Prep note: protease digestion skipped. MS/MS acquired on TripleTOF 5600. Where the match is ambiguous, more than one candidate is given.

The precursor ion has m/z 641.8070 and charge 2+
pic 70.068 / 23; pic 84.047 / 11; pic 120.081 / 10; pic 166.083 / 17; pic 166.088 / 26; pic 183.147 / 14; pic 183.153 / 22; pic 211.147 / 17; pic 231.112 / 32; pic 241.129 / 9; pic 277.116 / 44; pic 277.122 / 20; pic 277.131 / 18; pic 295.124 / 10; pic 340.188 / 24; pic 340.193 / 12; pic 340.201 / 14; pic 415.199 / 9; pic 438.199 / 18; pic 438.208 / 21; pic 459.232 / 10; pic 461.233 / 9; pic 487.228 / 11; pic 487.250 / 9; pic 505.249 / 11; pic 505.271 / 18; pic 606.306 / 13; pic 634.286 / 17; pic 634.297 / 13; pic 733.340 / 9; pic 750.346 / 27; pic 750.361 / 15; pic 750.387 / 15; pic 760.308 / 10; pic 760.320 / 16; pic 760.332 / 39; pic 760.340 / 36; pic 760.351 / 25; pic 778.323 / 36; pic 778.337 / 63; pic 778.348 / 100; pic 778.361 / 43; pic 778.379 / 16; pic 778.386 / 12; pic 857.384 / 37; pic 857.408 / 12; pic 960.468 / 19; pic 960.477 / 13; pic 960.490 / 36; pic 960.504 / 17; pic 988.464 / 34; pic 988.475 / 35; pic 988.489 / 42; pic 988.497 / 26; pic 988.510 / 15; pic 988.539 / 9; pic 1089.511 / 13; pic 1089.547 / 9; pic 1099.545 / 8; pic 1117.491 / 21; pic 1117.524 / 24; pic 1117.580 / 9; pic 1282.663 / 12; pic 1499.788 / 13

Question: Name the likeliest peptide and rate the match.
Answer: RENSFGSPLEF - 99%

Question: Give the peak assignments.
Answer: y1 166.088 | y2 295.124 | y4 505.271 | b4 487.228 | b5 634.297 | b7 778.348 | b8^2 438.208 | b9 988.489 | b10 1117.524 | y2-H2O 277.116 | y4-H2O 487.250 | y7-H2O 778.379 | b7-H2O 760.340 | b8-H2O 857.384 | b10-H2O 1099.545 | a4 459.232 | a5 606.306 | a7 750.361 | a9 960.490 | a10 1089.547 | internal-PLE 340.188 | P immonium 70.068 | E-H2O immonium 84.047 | F immonium 120.081

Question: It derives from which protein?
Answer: Serine/arginine repetitive matrix protein 2 (SRRM2, Q9UQ35), residues 1323 to 1333.